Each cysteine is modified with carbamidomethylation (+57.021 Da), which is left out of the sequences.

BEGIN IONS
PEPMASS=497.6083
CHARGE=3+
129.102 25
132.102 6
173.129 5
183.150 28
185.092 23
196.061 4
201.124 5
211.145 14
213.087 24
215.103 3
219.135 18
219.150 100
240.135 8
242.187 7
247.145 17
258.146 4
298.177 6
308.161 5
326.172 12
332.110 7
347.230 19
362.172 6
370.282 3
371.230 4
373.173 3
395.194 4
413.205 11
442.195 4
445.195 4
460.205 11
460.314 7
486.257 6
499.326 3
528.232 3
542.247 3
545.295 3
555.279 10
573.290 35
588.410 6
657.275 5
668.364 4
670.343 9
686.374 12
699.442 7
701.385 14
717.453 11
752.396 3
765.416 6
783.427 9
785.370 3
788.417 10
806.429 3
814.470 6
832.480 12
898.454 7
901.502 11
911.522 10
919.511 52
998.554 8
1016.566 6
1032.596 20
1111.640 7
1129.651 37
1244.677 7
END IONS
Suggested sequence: FVDPLSDEKIKSL (99%)
Modified residues: none
Molecular formula: C68H111N15O22
Share of listed intensity explained: 73%
Cleavages seen: 11 of 12
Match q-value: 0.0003
From protein: NUC153 domain-containing protein (CELE_K07F5.14, Q21298)
Protein's organism: Caenorhabditis elegans
Order not shown by the fragments: F1-V2
Labelled peaks: 219.150 [a2], 919.511 [y8], 1129.651 [y10], 183.150 [internal PL-CO], 213.087 [internal DP], 185.092 [internal DP-CO], 1032.596 [y9], 347.230 [y3], 219.135 [y2], 247.145 [b2], 211.145 [internal PL], 326.172 [internal DPL], 832.480 [y7], 717.453 [y6], 901.502 [y8-H2O], 413.205 [internal DPLS], 460.205 [internal SDEK], 670.343 [internal PLSDEK], 240.135 [internal EK-H2O], 699.442 [y6-H2O], 460.314 [y4], 1244.677 [y11], 1111.640 [y10-H2O], 242.187 [internal KI], 332.110 [internal SDE], 362.172 [b3], 298.177 [internal PLS], 814.470 [y7-H2O], 132.102 [y1], 486.257 [internal DEKI], 588.410 [y5], 201.124 [y2-H2O], 258.146 [internal EK], 445.195 [internal LSDE], 371.230 [internal EKI], 542.247 [internal PLSDE], 215.103 [internal VD], 373.173 [internal DEK], 499.326 [internal EKIK], 370.282 [internal KIK]

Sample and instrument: Source species: Caenorhabditis elegans. Experimental condition: strain: syp-4::ha(ie29); gfp::cosa-1(meIs8); genotype: HA-tagged SYP-4, GFP-tagged COSA-1; material: meiotic nuclei from germline; time: young adult (48 hours after L1); medium: peptone-enriched nematode growth medium with E. coli OP50; treatment: bait: anti-HA antibody (SYP-4::HA); extract: anti-HA immunoprecipitation, in-gel digestion. The digest was prepared with chymotrypsin.